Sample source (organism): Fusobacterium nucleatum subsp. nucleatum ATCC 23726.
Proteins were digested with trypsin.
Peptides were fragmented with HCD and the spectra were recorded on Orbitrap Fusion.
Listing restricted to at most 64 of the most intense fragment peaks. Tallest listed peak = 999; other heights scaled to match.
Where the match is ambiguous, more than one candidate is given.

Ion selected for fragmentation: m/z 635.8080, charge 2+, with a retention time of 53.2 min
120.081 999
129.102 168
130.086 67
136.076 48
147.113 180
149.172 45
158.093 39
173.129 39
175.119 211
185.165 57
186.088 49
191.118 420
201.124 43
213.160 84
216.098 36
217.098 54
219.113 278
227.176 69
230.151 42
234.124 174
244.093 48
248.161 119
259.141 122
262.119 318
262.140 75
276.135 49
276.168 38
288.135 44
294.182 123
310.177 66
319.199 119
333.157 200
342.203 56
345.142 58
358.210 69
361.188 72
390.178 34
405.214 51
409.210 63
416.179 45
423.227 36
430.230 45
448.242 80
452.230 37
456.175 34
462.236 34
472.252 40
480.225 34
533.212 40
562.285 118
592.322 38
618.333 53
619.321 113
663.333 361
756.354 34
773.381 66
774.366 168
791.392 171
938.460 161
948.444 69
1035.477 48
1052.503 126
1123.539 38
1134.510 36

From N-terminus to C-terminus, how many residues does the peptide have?
11 residues long.

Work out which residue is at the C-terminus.
Lysine [K].

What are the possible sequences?
FANFQTNEATK (confidence 99%)

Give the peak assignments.
147.113 y1
248.161 y2
319.199 y3
448.242 y4
562.285 y5
663.333 y6
791.392 y7
938.460 y8
1052.503 y9
1123.539 y10
219.113 b2
333.157 b3
480.225 b4
129.102 y1-H2O
130.086 y1-NH3
230.151 y2-H2O
430.230 y4-H2O
773.381 y7-H2O
774.366 y7-NH3
1035.477 y9-NH3
191.118 a2
452.230 a4
158.093 int(AN-CO)
186.088 int(AN)
216.098 int(TN)
234.124 int(NF-CO)
244.093 int(NE)
262.119 int(NF)
276.135 int(FQ)
345.142 int(TNE)
390.178 int(NFQ)
416.179 int(TNEA)
120.081 imm. F